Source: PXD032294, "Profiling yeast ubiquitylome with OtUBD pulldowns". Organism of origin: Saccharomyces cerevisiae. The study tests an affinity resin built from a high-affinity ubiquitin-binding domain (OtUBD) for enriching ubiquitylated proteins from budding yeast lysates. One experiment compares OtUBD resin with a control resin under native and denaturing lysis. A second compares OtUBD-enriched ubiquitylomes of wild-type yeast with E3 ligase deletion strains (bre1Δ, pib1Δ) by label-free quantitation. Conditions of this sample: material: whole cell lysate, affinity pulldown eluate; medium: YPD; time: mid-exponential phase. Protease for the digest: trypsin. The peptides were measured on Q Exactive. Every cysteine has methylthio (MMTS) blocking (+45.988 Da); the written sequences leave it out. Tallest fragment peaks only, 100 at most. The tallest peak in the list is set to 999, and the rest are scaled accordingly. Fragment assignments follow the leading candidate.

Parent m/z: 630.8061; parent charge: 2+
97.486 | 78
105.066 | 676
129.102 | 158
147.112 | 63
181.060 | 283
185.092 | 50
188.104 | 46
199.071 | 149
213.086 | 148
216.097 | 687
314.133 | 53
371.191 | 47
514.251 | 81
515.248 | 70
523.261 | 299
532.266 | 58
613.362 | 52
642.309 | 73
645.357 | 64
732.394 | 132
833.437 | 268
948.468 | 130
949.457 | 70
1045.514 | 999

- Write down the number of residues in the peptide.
  11 residues.

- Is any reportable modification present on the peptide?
  No.

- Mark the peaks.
  m/z 147.112: y1+ +K
m/z 532.266: y4+ +QEQ
m/z 645.357: y5+ +L
m/z 732.394: y6+ +S
m/z 833.437: y7+ +T
m/z 948.468: y8+ +D
m/z 1045.514: y9+ +P
m/z 523.261: y9++
m/z 216.097: b2+ +SQ
m/z 129.102: y1-H2O+
m/z 515.248: y4-NH3+
m/z 514.251: y9-H2O++
m/z 199.071: b2-NH3+
m/z 188.104: a2+
m/z 185.092: internal PD-CO
m/z 213.086: internal PD
m/z 314.133: internal PDT
m/z 371.191: internal LQE
m/z 642.309: internal PDTSLQ

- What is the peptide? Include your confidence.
  SQPDTSLQEQK
Match confidence: confident
Other contenders: none in contention

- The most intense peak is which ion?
  It is y9+ at m/z 1045.514: the last 9 residues (PDTSLQEQK), charge 1+.

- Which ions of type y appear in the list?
  y1, y4, y5, y6, y7, y8 and y9.

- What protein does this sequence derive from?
  Cell wall assembly regulator SMI1 (SMI1, P32566), residues 350 to 360.